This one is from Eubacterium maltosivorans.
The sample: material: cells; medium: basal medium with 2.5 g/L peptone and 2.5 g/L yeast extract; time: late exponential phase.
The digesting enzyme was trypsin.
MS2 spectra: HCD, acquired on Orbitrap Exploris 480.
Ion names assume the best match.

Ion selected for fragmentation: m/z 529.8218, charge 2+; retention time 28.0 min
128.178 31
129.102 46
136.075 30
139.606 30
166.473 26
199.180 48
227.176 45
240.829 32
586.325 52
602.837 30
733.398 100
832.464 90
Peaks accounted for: 586.325 (y6), 733.398 (y7), 832.464 (y8), 227.176 (b2), 199.180 (a2)
Putative peptide: ILVFGSGPIR 0.90
Chemical formula: C50H83N13O12; Explained intensity: 60%; Cleavages seen: 3 of 9; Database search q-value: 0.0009; Source protein: Carbamoyl phosphate synthase large chain (carB, A0A4V1GM06); Position in protein: 557-566